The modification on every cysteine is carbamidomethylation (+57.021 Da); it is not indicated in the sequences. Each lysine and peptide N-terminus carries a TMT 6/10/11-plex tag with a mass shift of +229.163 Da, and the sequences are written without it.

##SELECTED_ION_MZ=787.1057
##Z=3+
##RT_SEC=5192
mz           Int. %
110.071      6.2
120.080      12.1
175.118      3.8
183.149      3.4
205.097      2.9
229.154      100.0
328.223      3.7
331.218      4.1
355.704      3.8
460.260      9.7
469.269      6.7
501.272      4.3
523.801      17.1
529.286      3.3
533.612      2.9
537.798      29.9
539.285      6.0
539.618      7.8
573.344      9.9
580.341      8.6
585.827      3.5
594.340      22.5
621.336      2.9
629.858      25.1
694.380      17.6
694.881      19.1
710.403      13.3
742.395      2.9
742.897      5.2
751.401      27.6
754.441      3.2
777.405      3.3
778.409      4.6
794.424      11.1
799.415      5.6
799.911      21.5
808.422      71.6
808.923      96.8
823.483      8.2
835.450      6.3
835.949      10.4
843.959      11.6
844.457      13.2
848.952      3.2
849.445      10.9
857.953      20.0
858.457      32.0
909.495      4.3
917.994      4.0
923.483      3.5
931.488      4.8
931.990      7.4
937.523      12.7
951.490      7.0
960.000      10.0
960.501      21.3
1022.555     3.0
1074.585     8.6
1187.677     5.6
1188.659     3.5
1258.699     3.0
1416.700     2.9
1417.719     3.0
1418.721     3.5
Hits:
1. TELHLNHLAENNVFGIVPL	0.99
Monoisotopic mass: 2358.2899 Da
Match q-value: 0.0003
Measured neutral mass: 2358.295 Da
Termini: one end was not made by the enzyme
Order not fixed by the main ion series: P18-L19
Marked peaks:
229.154: y2
808.923: b12²⁺ iso1
808.422: b12²⁺
858.457: b13²⁺ iso1
537.798: b7²⁺
751.401: b11²⁺
629.858: b9²⁺
594.340: b8²⁺
799.911: b12-NH3²⁺
960.501: b15²⁺ iso1
857.953: b13²⁺
694.881: b10²⁺ iso1
694.380: b10²⁺
710.403: b4
937.523: b6
120.080: imm(F)
849.445: b13-NH3²⁺
960.000: b15²⁺
573.344: b3
460.260: b2
1074.585: b7
823.483: b5
931.990: b14²⁺ iso1
951.490: b15-NH3²⁺
469.269: b6²⁺
110.071: imm(H)
799.415: b12-H2O²⁺
1187.677: b8
931.488: b14²⁺
331.218: b1
355.704: b4²⁺
328.223: y3
585.827: b8-NH3²⁺
529.286: b7-NH3²⁺
848.952: b13-H2O²⁺
1258.699: b9
205.097: internal FG
742.395: b11-H2O²⁺

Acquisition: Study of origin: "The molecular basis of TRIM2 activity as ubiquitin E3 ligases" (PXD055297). Species in the dataset: Homo sapiens and Mus musculus. Conditions of this sample: method: TMT isobaric labelling, high pH reversed-phase fractionation, nanoLC-MS/MS DDA; fraction: fraction 3. Digest: trypsin. Fragmentation used: HCD.